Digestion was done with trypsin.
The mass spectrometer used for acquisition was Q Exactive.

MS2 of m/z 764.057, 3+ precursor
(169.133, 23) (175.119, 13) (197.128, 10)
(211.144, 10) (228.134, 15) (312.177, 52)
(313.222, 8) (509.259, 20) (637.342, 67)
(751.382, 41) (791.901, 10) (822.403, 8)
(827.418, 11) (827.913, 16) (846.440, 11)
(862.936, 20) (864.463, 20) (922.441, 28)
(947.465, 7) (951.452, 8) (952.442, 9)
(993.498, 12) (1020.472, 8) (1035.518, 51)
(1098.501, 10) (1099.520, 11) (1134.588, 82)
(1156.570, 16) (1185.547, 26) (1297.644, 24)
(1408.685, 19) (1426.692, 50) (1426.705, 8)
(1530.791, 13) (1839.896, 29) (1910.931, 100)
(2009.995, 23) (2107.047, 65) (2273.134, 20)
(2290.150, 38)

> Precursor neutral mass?
First m/z − 1.00728, then × 3: 2289.149 Da.

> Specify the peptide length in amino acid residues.
19 residues.

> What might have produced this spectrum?
1) EGAIHREELVYELNPLDHR (secure, 99%)

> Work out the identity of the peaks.
175.119 is y1; 211.144 is int(PL); 228.134 is int(LN); 312.177 is y2; 509.259 is b9-H2O^2; 637.342 is y5; 751.382 is y6; 827.418 is b14^2; 827.913 is b14^2 isotope; 864.463 is y7; 922.441 is b8; 993.498 is y8; 1035.518 is b9; 1134.588 is b10; 1156.570 is y9; 1297.644 is b11; 1408.685 is b12-H2O; 1426.692 is b12; 2290.150 is p